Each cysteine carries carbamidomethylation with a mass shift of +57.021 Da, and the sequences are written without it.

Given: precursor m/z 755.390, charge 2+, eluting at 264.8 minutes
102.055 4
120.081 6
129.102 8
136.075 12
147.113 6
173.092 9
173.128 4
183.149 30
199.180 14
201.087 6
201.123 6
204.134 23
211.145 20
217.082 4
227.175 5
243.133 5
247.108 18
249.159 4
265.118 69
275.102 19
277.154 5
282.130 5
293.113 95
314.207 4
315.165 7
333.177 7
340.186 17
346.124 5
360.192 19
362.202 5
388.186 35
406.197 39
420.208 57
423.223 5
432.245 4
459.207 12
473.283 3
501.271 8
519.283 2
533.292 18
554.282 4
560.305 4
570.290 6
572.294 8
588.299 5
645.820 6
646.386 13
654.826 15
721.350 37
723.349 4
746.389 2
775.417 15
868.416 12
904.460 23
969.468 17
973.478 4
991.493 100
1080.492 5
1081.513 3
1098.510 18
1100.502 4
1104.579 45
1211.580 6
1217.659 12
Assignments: 147.113 y1, 204.134 y2, 333.177 y3, 420.208 y4, 533.292 y5, 775.417 y7, 904.460 y8, 991.493 y9, 1104.579 y10, 1217.659 y11, 293.113 b2, 406.197 b3, 519.283 b4, 129.102 y1-H2O, 315.165 y3-H2O, 973.478 y9-H2O, 275.102 b2-H2O, 388.186 b3-H2O, 501.271 b4-H2O, 588.299 b5-H2O, 102.055 a1, 265.118 a2, 746.389 prec-H2O²⁺, 173.128 IS-CO internal, 199.180 II-CO internal, 201.123 IS internal, 217.082 SE internal, 227.175 II internal, 243.133 EL internal, 249.159 YI-CO internal, 277.154 YI internal, 314.207 IIS internal, 346.124 SEE internal, 459.207 ISEE internal, 136.075 immonium Y
Possible identities:
- Q(+0.98)YIISEELISEGK (confidence 0.99)
Mods: deamidation on Q1
Chemical formula: C67H108N14O25
Share of listed intensity explained: 69%
Precursor neutral mass: 1508.765 Da

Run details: organism=Homo sapiens. Sample details: extract: multidrug inhibitor bead kinase enrichment; method: 2 m monolithic silica-C18 column, Q Exactive. Enzyme: trypsin. Frag. method: HCD.